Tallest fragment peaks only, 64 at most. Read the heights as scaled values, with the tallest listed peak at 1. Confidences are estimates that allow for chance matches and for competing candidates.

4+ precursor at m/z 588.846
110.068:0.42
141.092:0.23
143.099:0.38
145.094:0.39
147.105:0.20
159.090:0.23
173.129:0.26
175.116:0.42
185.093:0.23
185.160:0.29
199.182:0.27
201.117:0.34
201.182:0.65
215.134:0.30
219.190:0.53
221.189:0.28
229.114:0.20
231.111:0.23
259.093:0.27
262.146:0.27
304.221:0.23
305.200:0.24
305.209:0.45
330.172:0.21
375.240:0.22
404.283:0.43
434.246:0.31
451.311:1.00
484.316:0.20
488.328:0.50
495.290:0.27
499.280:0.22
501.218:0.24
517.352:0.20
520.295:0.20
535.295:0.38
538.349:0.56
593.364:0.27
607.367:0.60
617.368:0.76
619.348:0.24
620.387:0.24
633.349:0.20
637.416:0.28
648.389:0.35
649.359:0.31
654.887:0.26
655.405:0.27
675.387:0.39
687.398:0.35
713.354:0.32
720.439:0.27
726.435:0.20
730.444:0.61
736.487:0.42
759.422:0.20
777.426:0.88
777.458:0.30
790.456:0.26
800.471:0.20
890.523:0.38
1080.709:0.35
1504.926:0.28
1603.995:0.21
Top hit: [+304.2054]-ETLELLLDTFHVVSK[+304.2054] (prob. 0.99)
PTMs: an iTRAQ 8-plex tag on the N-terminus and an iTRAQ 8-plex tag on K15; Share of listed intensity explained: 26%; Bonds covered: 9 of 14; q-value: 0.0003; Observed mass: 2351.355 Da; Stretches of unproven order: E1-T2, L7-H11
Fragment annotation: intact tag 305.21, y1 451.31, b2 535.30, y2 538.35, a3 620.39, y3 637.42, b3 648.39, y9^2+ 675.39, y4 736.49, b4-18 759.42, b4 777.43, b5 890.52

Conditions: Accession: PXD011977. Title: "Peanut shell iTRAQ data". Source organism: Arachis hypogaea. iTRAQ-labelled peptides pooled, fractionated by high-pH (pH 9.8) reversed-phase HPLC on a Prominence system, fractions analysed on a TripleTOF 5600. Conditions of this sample: run type: fraction series; material: shell; extract: high-pH reversed-phase peptide fraction; itraq channels: mixed treatment conditions. Cleavage enzyme: trypsin. The peptides were measured on TripleTOF 5600.